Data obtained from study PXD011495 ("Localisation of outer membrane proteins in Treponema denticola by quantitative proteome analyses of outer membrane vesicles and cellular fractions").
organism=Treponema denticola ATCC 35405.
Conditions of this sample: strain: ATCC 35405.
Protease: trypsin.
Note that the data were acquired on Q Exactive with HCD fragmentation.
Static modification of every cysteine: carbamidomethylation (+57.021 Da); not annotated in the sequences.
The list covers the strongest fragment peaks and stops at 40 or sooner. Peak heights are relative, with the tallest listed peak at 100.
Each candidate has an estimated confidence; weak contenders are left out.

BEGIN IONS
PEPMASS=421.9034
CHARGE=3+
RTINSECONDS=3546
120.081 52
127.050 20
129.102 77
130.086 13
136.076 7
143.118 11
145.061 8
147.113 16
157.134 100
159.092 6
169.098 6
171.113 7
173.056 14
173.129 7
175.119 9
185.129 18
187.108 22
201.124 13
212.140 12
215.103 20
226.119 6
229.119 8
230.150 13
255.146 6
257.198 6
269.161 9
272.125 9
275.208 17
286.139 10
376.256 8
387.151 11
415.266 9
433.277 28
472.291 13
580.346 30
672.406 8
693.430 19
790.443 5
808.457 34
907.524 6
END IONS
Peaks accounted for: 120.081: Imm-F, 129.102: y1-H2O, 130.086: y1-NH3, 143.118: int. LG-CO, 145.061: int. GD-CO, 147.113: y1, 157.134: a2, 171.113: int. LG, 173.056: int. GD, 185.129: b2, 187.108: int. DV-CO, 201.124: int. DL-CO, 212.140: int. TK-H2O, 215.103: int. DV, 229.119: int. DL, 230.150: int. TK, 257.198: y2-H2O, 272.125: int. GDV, 275.208: y2, 286.139: int. LGD, 376.256: y3, 387.151: int. GDVD, 415.266: y4-H2O, 433.277: y4, 580.346: y5, 693.430: y6, 790.443: y7-H2O, 808.457: y7, 907.524: y8
Rank 1: ALGDVDLFGTKK
Probability: 99%
Mods: none; Formula: C57H94N14O18; Theoretical neutral mass: 1262.6871 Da; Mass error: +1.0 ppm; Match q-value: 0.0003; Source protein: YokE-like PH domain-containing protein (TDE_0806, Q73PJ3); Location: 13-24; Species: Treponema denticola; Neutral mass: 1262.688 Da